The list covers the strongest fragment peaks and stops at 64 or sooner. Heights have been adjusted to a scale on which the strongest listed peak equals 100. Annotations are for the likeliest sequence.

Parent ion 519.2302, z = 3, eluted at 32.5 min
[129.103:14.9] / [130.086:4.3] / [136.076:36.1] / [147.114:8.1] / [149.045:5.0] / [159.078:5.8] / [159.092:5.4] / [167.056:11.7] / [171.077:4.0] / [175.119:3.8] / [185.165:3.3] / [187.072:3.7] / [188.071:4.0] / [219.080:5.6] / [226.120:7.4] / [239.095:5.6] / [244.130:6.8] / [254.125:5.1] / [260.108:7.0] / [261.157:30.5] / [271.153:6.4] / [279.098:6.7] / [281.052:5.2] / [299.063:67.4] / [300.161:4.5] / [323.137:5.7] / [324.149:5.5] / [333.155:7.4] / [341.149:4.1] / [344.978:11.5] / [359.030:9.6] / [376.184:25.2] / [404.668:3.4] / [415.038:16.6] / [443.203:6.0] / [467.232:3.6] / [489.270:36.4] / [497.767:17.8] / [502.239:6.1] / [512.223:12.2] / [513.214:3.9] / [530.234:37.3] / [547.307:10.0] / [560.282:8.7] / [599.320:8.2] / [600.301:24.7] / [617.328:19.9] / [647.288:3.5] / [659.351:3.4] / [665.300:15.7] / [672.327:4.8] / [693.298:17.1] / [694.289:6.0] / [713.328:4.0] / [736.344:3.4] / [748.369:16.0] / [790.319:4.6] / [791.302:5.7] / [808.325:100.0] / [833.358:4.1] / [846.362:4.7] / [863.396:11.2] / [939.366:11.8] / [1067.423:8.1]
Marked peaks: 147.11: y1 +K, 261.16: y2 +N, 376.18: y3 +D, 489.27: y4 +I, 617.33: y5 +Q, 748.37: y6 +M, 863.40: y7 +D, 271.15: b2 +NR, 443.20: b4 +DG, 530.23: b5 +S, 693.30: b6 +Y, 808.33: b7 +D, 404.67: b7++, 939.37: b8 +M, 1067.42: b9 +Q, 129.10: y1-H2O, 130.09: y1-NH3, 244.13: y2-NH3, 599.32: y5-H2O, 600.30: y5-NH3, 300.16: y5-H2O++, 846.36: y7-NH3, 254.13: b2-NH3, 512.22: b5-H2O, 790.32: b7-H2O, 791.30: b7-NH3, 502.24: a5, 665.30: a6, 260.11: MQ internal, 279.10: YD internal, 136.08: imm(Y)
What it could be:
- NRDGSYDMQIDNK | 0.99
PTMs: none; Explained intensity: 65%; Backbone bonds with an ion: 10 of 12; Species: Mus musculus; Neutral mass: 1554.669 Da; Termini: one end was not made by the enzyme; Order taken from the database: N1-R2, D3-G4

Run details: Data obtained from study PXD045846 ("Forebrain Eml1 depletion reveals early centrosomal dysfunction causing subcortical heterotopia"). The sample analysed here came from Mus musculus. Sample conditions: strain: Neuro2A; material: cells; genotype: BioID-EML1 wild type; treatment: biotin; dose: 0.05 mM; extract: streptavidin pull-down of biotinylated proteins. The proteins had been digested by trypsin. Run on Q Exactive, fragmented with HCD.